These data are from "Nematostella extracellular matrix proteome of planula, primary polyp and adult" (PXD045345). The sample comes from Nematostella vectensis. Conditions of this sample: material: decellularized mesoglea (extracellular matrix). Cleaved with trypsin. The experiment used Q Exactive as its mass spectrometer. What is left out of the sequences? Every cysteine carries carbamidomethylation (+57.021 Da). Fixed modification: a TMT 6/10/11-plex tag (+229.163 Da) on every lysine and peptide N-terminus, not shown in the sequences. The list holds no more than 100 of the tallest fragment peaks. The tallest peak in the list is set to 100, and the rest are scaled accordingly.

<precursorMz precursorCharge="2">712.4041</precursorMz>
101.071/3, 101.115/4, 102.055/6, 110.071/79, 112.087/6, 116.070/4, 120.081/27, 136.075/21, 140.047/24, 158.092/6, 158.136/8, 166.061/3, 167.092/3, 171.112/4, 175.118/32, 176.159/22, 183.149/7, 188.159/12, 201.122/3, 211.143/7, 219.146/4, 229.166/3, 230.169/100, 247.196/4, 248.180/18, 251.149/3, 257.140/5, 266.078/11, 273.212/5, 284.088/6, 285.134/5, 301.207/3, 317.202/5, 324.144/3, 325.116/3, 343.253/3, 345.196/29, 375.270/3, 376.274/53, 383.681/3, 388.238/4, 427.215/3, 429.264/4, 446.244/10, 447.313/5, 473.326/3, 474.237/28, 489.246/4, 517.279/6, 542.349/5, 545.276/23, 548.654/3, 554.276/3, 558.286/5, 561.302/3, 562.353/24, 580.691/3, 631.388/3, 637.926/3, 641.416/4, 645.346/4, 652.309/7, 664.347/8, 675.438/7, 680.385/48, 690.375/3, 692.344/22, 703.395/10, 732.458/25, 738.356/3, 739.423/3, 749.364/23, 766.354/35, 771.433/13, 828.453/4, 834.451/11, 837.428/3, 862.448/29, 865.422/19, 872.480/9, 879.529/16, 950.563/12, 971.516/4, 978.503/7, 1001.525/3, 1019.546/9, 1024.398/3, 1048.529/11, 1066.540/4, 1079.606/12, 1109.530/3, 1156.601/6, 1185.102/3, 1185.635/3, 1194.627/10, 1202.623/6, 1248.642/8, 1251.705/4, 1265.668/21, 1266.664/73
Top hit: DEAFGLWK, probability 99%
Formula: C62[13C]8H104N12[15N]2O17; Calculated mass: 1422.7913 Da; Precursor error: +1.6 ppm; Explained intensity: 42%; Bonds covered: 7 of 7; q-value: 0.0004; Order not shown by the fragments: none
Annotation: 102.055 [imm(E)] | 120.081 [imm(F)] | 230.169 [tag ion] | 317.202 [a1] | 345.196 [b1] | 376.274 [y1] | 446.244 [a2] | 474.237 [b2] | 517.279 [a3] | 545.276 [b3] | 562.353 [y2] | 664.347 [a4] | 675.438 [y3] | 692.344 [b4] | 703.395 [p-H2O++] | 732.458 [y4] | 749.364 [b5] | 834.451 [a6] | 862.448 [b6] | 879.529 [y5] | 950.563 [y6] | 1048.529 [b7] | 1079.606 [y7]